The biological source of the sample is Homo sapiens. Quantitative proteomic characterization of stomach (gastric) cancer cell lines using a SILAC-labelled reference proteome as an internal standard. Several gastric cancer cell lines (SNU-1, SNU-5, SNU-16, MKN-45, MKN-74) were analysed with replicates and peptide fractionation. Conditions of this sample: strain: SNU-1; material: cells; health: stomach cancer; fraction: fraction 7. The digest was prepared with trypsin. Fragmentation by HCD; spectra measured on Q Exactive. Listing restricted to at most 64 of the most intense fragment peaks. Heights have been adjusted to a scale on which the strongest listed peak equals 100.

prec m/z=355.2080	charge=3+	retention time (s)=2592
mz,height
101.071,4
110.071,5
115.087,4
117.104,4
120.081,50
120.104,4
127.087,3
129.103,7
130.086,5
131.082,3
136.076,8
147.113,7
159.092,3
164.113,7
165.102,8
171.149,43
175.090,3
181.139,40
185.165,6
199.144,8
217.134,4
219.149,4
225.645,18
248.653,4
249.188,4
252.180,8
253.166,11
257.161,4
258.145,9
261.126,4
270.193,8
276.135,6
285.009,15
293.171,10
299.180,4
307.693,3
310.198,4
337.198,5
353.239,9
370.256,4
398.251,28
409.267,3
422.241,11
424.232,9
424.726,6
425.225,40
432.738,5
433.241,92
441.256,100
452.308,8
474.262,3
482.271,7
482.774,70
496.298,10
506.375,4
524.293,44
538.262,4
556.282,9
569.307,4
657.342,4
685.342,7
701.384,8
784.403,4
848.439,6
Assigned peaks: 181.139: y1, 441.256: y3, 556.282: y4, 433.241: y6++, 482.774: y7++, 199.144: b2, 164.113: y1-NH3, 424.232: y3-NH3, 701.384: y5-NH3, 848.439: y6-NH3, 424.726: y6-NH3++, 474.262: y7-NH3++, 171.149: a2, 310.198: internal FR[+6.0201], 409.267: internal VFR[+6.0201], 425.225: internal FR[+6.0201]D, 524.293: internal VFR[+6.0201]D, 120.081: immonium F, 136.076: immonium Y
Plausible peptides:
1) VVFR[+6.0201]DPYR[+6.0201], very high
PTMs: a heavy SILAC label on R4 and a heavy SILAC label on R8 | Formula: C37[13C]12H74N14O12 | Precursor error: +0.8 ppm | From protein: Large ribosomal subunit protein uL2 (RPL8, P62917) | Residues: 61-68 | Neutral mass: 1062.602 Da